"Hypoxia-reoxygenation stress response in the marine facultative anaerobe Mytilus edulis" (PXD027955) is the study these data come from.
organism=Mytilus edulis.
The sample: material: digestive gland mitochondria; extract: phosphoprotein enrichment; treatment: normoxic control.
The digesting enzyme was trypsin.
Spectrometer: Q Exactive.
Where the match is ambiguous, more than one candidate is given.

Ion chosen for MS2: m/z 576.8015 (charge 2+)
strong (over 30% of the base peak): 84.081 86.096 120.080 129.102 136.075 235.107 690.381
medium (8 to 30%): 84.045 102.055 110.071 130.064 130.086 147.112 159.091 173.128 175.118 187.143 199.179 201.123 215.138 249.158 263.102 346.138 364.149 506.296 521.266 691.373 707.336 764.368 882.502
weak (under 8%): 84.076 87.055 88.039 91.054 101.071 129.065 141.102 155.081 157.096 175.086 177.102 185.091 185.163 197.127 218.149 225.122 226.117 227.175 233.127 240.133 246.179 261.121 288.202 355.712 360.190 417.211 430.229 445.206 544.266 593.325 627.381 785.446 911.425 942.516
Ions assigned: y1 +K at 147.112 | y2 +V at 246.179 | y4 +PY at 506.296 | y5 +S at 593.325 | y6 +P at 690.381 | b2 +DF at 263.102 | b3 +T at 364.149 | y1-H2O at 129.102 | y1-NH3 at 130.086 | b3-H2O at 346.138 | b4-H2O at 445.206 | a1 at 88.039 | a2 at 235.107 | internal-PYV at 360.190 | K-NH3 immonium at 84.081 | F immonium at 120.080 | Y immonium at 136.075
Sequence: DFTVPSPYVK (prob. 99%)
PTMs: none
Formula: C55H81N11O16
Monoisotopic mass: 1151.5863 Da
Precursor mass error: +1.9 ppm
Bond coverage: 7 of 9
Protein match: Aes (MEDL_4518, A0A8S3Q3V0)
Neutral mass: 1151.588 Da